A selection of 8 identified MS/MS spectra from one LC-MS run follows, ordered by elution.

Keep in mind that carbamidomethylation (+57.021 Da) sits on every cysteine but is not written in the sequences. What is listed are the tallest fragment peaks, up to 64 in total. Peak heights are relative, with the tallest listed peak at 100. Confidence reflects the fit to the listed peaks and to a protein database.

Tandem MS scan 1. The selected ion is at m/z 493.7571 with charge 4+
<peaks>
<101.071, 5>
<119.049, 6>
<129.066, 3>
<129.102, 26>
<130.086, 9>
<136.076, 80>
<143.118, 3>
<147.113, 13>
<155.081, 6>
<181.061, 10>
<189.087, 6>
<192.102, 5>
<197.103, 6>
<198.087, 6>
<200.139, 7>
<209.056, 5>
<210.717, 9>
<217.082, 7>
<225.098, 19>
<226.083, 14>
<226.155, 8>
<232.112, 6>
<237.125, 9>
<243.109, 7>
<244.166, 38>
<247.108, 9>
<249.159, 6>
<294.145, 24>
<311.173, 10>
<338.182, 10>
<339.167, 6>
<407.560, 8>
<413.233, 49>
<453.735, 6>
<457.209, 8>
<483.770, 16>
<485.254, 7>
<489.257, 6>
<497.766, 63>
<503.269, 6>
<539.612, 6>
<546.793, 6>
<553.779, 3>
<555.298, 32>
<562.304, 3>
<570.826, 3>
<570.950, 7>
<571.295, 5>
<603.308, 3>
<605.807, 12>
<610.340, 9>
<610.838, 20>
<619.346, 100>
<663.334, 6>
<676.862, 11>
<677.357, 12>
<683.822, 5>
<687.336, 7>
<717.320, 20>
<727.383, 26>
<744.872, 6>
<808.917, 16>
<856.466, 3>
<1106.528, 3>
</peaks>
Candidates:
1. QNIYTDPQRPMRVEPK [0.99]
Cleavages seen: 9 of 15; Protein: Bifunctional carbon monoxide dehydrogenase/acetyl-CoA synthase, delta subunit (CD630_07260, Q189S0)
Interpreted peaks: [(101.071, "a1"), (129.102, "y1-18"), (130.086, "y1-17"), (136.076, "immonium Y"), (147.113, "y1"), (189.087, "internal-TD-28"), (217.082, "internal-TD"), (225.098, "b2-18"), (226.083, "b2-17"), (226.155, "y2-18"), (243.109, "b2"), (244.166, "y2"), (338.182, "b3-18"), (339.167, "b3-17"), (413.233, "y10^3"), (485.254, "y12^3"), (489.257, "p-18^4"), (539.612, "y13^3"), (562.304, "y9-17^2"), (570.826, "y9^2"), (610.340, "y10-18^2"), (610.838, "y10-17^2"), (619.346, "y10^2"), (676.862, "y11^2"), (717.320, "b6-18"), (727.383, "y12^2"), (808.917, "y13^2"), (856.466, "y7")]

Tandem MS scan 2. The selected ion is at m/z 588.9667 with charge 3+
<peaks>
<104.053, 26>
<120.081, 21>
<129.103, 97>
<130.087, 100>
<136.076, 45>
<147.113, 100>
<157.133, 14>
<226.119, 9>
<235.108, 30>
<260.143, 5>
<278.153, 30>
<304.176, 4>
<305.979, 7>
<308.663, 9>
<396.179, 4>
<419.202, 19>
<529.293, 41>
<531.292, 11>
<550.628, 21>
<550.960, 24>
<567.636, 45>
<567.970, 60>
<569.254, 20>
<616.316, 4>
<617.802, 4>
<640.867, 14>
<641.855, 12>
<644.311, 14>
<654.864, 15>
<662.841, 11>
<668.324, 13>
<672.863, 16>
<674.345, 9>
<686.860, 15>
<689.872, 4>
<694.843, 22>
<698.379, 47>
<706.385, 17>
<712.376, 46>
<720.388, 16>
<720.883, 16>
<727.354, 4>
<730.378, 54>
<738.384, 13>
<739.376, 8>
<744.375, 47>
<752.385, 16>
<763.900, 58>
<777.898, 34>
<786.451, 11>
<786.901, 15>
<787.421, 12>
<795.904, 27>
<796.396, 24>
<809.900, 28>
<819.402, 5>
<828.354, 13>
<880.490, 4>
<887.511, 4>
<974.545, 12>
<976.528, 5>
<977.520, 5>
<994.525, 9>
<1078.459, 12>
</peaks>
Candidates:
1. DFRPQM[+15.9949]STVRPGVMK [0.99]
Cleavages seen: 10 of 14; Protein: Electron transfer flavoprotein subunit alpha (etfA3, Q18AQ5)
Interpreted peaks: [(104.053, "immonium M"), (120.081, "immonium F"), (129.103, "y1-18"), (130.087, "y1-17"), (147.113, "y1"), (235.108, "a2"), (260.143, "y2-18"), (278.153, "y2"), (396.179, "b6^2"), (419.202, "b3"), (531.292, "y5"), (550.628, "y14^3"), (550.960, "y14^3 iso1"), (567.636, "p-64^3"), (567.970, "p-64^3 iso1"), (616.316, "y11-18^2"), (617.802, "b10^2"), (644.311, "b5"), (694.843, "b12^2"), (727.354, "b6-64"), (744.375, "b13^2"), (786.451, "y7"), (809.900, "b14^2"), (887.511, "y8"), (974.545, "y9")]

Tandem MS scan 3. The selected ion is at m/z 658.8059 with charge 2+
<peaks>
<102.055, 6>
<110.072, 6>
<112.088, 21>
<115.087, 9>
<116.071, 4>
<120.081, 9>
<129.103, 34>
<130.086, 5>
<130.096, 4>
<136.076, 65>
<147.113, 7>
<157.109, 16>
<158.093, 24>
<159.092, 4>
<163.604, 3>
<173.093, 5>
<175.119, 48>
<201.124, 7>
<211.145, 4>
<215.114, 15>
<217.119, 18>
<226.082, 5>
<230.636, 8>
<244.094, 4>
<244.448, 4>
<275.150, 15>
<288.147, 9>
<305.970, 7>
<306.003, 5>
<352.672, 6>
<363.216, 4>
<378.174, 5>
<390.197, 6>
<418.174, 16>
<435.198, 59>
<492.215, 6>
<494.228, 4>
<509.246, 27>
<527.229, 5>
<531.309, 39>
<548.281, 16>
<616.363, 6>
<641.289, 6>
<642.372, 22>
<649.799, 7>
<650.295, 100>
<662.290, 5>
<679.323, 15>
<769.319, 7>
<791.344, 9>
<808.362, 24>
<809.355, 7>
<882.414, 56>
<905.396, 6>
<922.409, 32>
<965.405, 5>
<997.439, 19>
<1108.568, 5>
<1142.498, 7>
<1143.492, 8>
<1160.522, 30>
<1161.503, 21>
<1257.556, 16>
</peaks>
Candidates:
1. RYDLMENYGR [0.99]
Cleavages seen: 7 of 9; Protein: Transcriptional regulator, TPR family (CD630_36680, Q181S0)
Interpreted peaks: [(102.055, "immonium E"), (112.088, "immonium R-17"), (136.076, "immonium Y"), (157.109, "y1-18"), (158.093, "y1-17"), (175.119, "y1"), (215.114, "y2-17"), (226.082, "internal-EN-18"), (244.094, "internal-EN"), (378.174, "y3-17"), (418.174, "b3-17"), (435.198, "b3"), (492.215, "y4-17"), (509.246, "y4"), (548.281, "b4"), (649.799, "p-18^2"), (650.295, "p-17^2"), (662.290, "b5-17"), (679.323, "b5"), (791.344, "b6-17"), (808.362, "b6"), (882.414, "y7"), (922.409, "b7"), (997.439, "y8"), (1142.498, "b9"), (1143.492, "b9 iso1")]

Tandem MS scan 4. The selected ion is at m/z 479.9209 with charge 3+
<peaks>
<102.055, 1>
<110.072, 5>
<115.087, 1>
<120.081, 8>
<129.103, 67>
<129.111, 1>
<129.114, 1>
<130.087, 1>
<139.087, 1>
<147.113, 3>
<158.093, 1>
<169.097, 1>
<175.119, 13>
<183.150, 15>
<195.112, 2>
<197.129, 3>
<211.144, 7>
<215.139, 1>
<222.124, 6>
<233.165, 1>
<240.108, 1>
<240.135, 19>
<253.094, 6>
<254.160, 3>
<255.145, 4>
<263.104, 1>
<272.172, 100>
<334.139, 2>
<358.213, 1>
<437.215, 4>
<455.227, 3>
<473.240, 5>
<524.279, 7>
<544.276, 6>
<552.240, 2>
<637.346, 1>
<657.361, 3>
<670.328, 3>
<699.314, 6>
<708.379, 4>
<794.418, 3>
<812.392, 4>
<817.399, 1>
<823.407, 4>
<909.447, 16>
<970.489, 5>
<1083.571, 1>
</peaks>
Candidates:
1. EKPLFDALHDPR [0.98]
Cleavages seen: 7 of 11; Protein: Pyruvate carboxylase (pycA, Q18CA4)
Interpreted peaks: [(102.055, "a1"), (110.072, "immonium H"), (120.081, "immonium F"), (129.114, "immonium R"), (158.093, "y1-17"), (169.097, "b3-18^2"), (175.119, "y1"), (183.150, "internal-PL-28"), (211.144, "internal-PL"), (240.135, "b2-18"), (253.094, "internal-HD"), (254.160, "y2-18"), (255.145, "y2-17"), (263.104, "internal-FD"), (272.172, "y2"), (334.139, "internal-FDA"), (358.213, "internal-PLF"), (437.215, "internal-DALH"), (473.240, "internal-PLFD"), (544.276, "internal-PLFDA"), (637.346, "y5"), (657.361, "internal-PLFDAL"), (708.379, "y6"), (823.407, "y7"), (970.489, "y8"), (1083.571, "y9")]

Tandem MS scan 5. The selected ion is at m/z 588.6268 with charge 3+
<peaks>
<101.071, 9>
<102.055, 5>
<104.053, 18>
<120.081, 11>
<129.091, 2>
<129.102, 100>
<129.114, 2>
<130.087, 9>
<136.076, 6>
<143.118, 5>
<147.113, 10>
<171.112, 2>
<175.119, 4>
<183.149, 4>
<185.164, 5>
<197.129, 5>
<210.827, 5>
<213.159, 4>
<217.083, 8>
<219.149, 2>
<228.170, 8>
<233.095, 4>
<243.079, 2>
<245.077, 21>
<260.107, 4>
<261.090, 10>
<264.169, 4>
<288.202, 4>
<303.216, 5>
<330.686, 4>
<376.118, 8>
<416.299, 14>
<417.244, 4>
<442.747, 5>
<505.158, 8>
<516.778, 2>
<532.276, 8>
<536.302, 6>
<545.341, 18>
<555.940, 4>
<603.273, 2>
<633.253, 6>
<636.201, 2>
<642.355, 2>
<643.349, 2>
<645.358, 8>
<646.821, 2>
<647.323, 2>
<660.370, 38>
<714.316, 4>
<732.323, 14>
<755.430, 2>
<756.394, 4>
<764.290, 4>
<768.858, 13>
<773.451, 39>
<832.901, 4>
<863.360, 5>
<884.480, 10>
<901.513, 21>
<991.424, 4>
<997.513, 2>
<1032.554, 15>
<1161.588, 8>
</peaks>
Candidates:
1. VKDEMEMQLDELRK [0.99]
Cleavages seen: 12 of 13; Protein: PTS system, glucose-like IIBC component (CD630_30890, Q184S5)
Interpreted peaks: [(101.071, "immonium Q"), (102.055, "immonium E"), (104.053, "immonium M"), (129.102, "y1-18"), (129.114, "immonium R"), (130.087, "y1-17"), (147.113, "y1"), (217.083, "internal-DE-28"), (228.170, "b2"), (233.095, "internal-EM-28"), (243.079, "internal-EM-18"), (245.077, "internal-DE"), (260.107, "internal-MQ"), (261.090, "internal-EM"), (264.169, "y4-18^2"), (303.216, "y2"), (330.686, "y5^2"), (376.118, "internal-DEM"), (416.299, "y3"), (442.747, "y7-17^2"), (505.158, "internal-DEME"), (516.778, "y8^2"), (545.341, "y4"), (603.273, "b5"), (642.355, "y5-18"), (643.349, "y5-17"), (646.821, "y10^2"), (647.323, "y10^2 iso1"), (660.370, "y5"), (714.316, "b6-18"), (732.323, "b6"), (755.430, "y6-18"), (768.858, "y12^2"), (773.451, "y6"), (832.901, "y13^2"), (863.360, "b7"), (884.480, "y7-17"), (901.513, "y7"), (991.424, "b8"), (1032.554, "y8"), (1161.588, "y9")]

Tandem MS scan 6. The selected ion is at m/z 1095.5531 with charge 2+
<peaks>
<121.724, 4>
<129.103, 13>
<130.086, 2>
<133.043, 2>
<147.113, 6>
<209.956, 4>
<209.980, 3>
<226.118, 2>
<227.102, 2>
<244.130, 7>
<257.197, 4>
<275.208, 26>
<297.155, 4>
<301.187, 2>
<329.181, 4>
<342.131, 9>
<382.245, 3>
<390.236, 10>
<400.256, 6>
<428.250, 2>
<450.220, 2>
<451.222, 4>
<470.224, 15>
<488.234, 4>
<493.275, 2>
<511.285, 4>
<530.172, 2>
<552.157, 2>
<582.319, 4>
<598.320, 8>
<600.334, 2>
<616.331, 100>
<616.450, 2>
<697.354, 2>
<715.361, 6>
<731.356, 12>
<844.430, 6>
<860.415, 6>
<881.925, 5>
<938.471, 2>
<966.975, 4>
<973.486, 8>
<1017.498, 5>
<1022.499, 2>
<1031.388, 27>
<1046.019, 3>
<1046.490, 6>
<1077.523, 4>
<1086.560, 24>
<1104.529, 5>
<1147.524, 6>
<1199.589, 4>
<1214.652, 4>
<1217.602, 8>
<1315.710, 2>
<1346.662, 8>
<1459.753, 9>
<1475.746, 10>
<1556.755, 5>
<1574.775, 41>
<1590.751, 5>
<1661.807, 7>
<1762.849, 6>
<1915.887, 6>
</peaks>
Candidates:
1. VGTGLTADCTKLEIDPEDKK [0.99]
Cleavages seen: 18 of 19; Protein: Alpha-subunit of electron transfer flavoprotein (etfA1, Q188I8)
Interpreted peaks: [(129.103, "a2"), (130.086, "y1-17"), (133.043, "immonium C(cam)"), (147.113, "y1"), (227.102, "internal-PE"), (244.130, "internal-DK"), (257.197, "y2-18"), (275.208, "y2"), (297.155, "b4-18"), (329.181, "internal-GTGL"), (342.131, "internal-DPE"), (390.236, "y3"), (400.256, "a5"), (428.250, "b5"), (470.224, "internal-PEDK"), (511.285, "b6-18"), (582.319, "b7-18"), (598.320, "y5-18"), (600.334, "b7"), (616.331, "y5"), (697.354, "b8-18"), (715.361, "b8"), (731.356, "y6"), (844.430, "y7"), (881.925, "y15^2"), (938.471, "y16^2"), (966.975, "y17^2"), (973.486, "y8"), (1017.498, "y18^2"), (1022.499, "b19^2"), (1046.019, "y19^2"), (1086.560, "y9"), (1104.529, "b11"), (1199.589, "b12-18"), (1214.652, "y10"), (1217.602, "b12"), (1315.710, "y11"), (1346.662, "b13"), (1459.753, "b14"), (1475.746, "y12"), (1556.755, "b15-18"), (1574.775, "b15"), (1590.751, "y13"), (1661.807, "y14"), (1762.849, "y15"), (1915.887, "b18")]

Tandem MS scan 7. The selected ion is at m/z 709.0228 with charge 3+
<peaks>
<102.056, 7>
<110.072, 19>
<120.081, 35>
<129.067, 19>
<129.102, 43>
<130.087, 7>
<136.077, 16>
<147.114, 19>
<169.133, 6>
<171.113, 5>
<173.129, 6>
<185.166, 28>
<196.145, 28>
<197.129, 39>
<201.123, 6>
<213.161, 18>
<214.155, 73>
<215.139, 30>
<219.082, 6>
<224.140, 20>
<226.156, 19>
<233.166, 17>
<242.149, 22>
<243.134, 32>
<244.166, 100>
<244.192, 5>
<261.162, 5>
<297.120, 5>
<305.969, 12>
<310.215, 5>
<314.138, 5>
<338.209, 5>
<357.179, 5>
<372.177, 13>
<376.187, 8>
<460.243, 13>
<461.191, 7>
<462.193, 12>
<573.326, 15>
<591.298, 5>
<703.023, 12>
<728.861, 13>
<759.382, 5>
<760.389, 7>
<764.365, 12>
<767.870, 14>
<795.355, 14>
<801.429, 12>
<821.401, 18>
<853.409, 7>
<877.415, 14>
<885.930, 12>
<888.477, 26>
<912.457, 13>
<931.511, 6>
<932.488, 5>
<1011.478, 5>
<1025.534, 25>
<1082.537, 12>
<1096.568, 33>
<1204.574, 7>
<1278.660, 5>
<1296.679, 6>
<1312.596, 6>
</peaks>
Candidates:
1. QIIENACTVAHSLDISEPK [0.99]
Cleavages seen: 14 of 18; Protein: Phosphate butyryltransferase (ptb, Q18CK4)
Interpreted peaks: [(102.056, "immonium E"), (110.072, "immonium H"), (129.102, "y1-18"), (130.087, "y1-17"), (147.114, "y1"), (171.113, "internal-VA"), (173.129, "internal-TV-28"), (201.123, "internal-TV"), (214.155, "a2"), (215.139, "internal-IE-28"), (224.140, "b2-18"), (226.156, "y2-18"), (242.149, "b2"), (243.134, "internal-IE"), (244.166, "y2"), (314.138, "internal-SEP"), (338.209, "b3-17"), (357.179, "internal-IEN"), (460.243, "y4"), (573.326, "y5"), (703.023, "p-18^3"), (728.861, "y13^2"), (764.365, "y14^2"), (767.870, "b14-18^2"), (801.429, "y7"), (821.401, "y15^2"), (877.415, "y16-17^2"), (885.930, "y16^2"), (888.477, "y8"), (1011.478, "b9-18"), (1025.534, "y9"), (1082.537, "b10-18"), (1096.568, "y10"), (1278.660, "y12-18"), (1296.679, "y12")]

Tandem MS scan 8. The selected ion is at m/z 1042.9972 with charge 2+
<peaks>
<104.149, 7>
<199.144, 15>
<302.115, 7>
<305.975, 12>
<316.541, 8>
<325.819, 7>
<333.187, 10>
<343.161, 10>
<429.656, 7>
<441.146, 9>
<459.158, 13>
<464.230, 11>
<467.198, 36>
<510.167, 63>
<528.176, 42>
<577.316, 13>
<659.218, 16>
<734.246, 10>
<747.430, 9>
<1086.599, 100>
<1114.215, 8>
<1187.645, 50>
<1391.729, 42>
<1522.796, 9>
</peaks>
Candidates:
1. CVDTSMGFTPLEGLIMGTR [0.90]
Cleavages seen: 8 of 18; Protein: Acetate kinase (ackA, Q18B36)
Interpreted peaks: [(333.187, "y3"), (464.230, "y4"), (577.316, "y5"), (747.430, "y7"), (1086.599, "y10"), (1187.645, "y11"), (1391.729, "y13"), (1522.796, "y14")]

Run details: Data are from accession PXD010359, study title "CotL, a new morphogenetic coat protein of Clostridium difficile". Organism of origin: Clostridioides difficile 630. The sample: strain: 630; material: spores; extract: total spore proteins, urea 8 M. Protein cleavage by trypsin. Acquisition details: instrument Q Exactive HF, fragmentation HCD.